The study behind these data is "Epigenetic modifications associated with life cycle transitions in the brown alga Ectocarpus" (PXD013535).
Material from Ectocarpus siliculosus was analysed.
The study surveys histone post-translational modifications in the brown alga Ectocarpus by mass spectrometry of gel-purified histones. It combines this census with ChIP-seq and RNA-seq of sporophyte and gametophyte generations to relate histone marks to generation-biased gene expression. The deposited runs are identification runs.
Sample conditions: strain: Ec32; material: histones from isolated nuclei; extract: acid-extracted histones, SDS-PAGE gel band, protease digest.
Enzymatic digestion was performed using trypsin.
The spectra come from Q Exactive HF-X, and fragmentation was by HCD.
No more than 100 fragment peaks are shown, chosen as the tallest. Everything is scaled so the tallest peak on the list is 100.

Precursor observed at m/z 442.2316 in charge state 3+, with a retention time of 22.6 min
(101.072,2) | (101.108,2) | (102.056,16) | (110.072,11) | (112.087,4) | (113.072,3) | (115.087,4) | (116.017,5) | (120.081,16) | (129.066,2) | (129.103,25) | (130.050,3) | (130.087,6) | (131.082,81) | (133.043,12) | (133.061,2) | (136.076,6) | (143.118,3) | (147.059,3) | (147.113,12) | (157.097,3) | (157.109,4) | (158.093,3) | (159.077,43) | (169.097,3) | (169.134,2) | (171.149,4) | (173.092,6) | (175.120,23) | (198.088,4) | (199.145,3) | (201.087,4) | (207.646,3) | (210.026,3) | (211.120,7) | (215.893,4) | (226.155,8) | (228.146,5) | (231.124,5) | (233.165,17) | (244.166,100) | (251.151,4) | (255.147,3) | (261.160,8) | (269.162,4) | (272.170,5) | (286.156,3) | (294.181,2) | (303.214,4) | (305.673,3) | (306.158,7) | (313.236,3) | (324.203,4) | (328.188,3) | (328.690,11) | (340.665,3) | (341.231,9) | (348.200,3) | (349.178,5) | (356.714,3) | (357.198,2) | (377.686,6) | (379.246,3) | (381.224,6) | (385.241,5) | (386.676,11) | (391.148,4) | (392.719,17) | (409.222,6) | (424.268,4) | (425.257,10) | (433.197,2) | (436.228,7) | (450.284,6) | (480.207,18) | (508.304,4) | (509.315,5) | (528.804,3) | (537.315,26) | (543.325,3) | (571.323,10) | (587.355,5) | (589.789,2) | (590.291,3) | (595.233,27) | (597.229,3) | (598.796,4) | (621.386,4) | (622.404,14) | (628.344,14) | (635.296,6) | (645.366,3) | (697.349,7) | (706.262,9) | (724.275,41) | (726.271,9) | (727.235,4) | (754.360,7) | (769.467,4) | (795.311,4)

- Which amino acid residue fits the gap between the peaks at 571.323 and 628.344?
  Observed 57.021, residue mass 57.021, matched to glycine (G).

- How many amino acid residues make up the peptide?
  Peptide length = 11 residues.

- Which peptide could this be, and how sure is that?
  ARLTEGC(cam)SFRK
Estimated confidence: 0.99
Next best: n/a

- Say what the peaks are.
  537.315 [y4] | 129.103 [y1-H2O] | 102.056 [imm(E)] | 120.081 [imm(F)] | 628.344 [b6] | 147.113 [y1] | 133.043 [imm(C(cam))] | 425.257 [b4-NH3] | 571.323 [b5] | 341.231 [b3] | 211.120 [b2-NH3] | 306.158 [b6-NH3(2+)] | 754.360 [y6] | 436.228 [p-H2O(3+)] | 697.349 [y5] | 377.686 [y6(2+)] | 450.284 [y3] | 130.087 [y1-NH3] | 349.178 [y5(2+)] | 228.146 [b2] | 424.268 [b4-H2O] | 269.162 [y4(2+)] | 303.214 [y2] | 324.203 [b3-NH3] | 112.087 [imm(R-NH3)] | 543.325 [a5] | 313.236 [a3] | 305.673 [b6-H2O(2+)] | 340.665 [y5-NH3(2+)] | 590.291 [b10(2+) iso1] | 589.789 [b10(2+)] | 101.108 [imm(K)]

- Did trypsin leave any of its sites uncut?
  2, on the C-terminal side of R2 and R10.

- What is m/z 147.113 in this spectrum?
  The ion y1 accounts for m/z 147.113: the last residue (K), charge 1+.

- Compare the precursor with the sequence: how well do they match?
  Against the calculated m/z of 442.2312, the error is +0.9 ppm.

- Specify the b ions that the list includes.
  b2, b3, b5, b6 and b10.